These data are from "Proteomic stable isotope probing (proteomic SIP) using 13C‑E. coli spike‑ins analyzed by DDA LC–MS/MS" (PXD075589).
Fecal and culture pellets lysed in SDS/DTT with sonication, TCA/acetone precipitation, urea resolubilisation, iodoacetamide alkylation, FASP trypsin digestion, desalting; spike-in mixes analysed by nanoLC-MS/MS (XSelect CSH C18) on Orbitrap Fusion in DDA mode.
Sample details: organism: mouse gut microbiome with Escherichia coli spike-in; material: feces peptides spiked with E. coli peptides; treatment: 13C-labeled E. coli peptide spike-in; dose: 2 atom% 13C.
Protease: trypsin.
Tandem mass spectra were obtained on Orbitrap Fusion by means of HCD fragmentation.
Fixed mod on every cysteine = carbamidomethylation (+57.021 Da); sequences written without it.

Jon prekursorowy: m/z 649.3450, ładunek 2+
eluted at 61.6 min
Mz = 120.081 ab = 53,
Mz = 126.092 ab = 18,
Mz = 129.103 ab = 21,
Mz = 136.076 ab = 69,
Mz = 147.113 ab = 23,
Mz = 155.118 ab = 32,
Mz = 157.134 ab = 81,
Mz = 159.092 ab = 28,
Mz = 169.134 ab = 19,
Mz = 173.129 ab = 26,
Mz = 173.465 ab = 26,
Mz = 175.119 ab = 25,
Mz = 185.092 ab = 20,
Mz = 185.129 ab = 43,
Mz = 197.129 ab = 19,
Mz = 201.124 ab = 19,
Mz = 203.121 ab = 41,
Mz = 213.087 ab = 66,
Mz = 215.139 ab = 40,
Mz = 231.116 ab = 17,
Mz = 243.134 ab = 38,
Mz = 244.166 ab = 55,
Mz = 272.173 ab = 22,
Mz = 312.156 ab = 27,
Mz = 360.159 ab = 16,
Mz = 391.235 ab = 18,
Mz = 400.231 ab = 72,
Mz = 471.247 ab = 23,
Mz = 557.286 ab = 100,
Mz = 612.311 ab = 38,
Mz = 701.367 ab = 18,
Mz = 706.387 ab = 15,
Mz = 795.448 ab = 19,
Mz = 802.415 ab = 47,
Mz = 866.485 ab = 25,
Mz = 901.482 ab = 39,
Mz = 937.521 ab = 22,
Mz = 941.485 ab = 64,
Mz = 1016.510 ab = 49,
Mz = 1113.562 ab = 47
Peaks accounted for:
147.113  y_1
244.166  y_2
391.235  y_3
701.367  y_5
802.415  y_6
901.482  y_7
1016.510  y_8
1113.562  y_9
557.286  y_9^2
185.129  b_2
129.103  y_1-H2O
157.134  a_2
173.129  internal-VT-CO
185.092  internal-PD-CO
201.124  internal-VT
213.087  internal-PD
312.156  internal-PDV
120.081  imm F
136.076  imm Y
Match: IAPDVTFYFPK
Est. probability: 99%
Not ruled out: none in contention
Mods: none; Formula: C65H92N12O16; Precursor error: +0.0 ppm; Bond coverage: 8 of 10; Order taken from the database: I1-A2, F7-Y8